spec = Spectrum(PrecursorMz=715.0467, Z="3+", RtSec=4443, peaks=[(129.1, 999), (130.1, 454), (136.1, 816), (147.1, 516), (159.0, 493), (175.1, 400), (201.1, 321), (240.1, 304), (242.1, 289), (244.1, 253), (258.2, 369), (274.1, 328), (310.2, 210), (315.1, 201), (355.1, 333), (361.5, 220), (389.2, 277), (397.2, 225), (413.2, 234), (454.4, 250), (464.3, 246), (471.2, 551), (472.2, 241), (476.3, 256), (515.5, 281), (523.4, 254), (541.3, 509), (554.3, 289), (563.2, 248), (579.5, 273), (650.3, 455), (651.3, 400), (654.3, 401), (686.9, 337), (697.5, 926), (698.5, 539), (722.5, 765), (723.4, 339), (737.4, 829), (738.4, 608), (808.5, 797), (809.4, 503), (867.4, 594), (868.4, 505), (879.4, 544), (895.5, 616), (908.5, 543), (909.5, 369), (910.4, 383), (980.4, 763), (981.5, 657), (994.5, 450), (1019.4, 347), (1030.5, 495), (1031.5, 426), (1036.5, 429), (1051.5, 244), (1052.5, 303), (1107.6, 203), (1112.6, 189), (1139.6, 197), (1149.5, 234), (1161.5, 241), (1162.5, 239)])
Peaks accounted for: 129.1 y1-H2O, 136.1 Y immonium, 147.1 y1, 159.0 W immonium, 310.2 y2, 523.4 b5-H2O, 541.3 b5, 554.3 y4, 722.5 y6, 723.4 y6 isotope, 895.5 b8, 908.5 y7, 909.5 y7 isotope, 994.5 b9, 1036.5 y8, 1107.6 b10, 1149.5 y9
Shortlist: {"KSPEVPEQVIQWPAIMYK": "99%"}
Chemical formula: C100H155N23O27S
Calculated monoisotopic mass: 2142.1183 Da
Matched intensity: 30%
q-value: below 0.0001
Taxon: Mus musculus

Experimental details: Origin (species): Mus musculus. Sample details: strain: TX1072 female embryonic stem cell line or derived clone; material: embryonic stem cell nuclear extract; extract: anti-FLAG immunoprecipitation, on-bead digest. Enzyme used for proteolysis: trypsin. Instrument = Orbitrap Fusion; fragmentation = HCD. Low-resolution MS/MS; allow 0.5 m/z on fragment masses.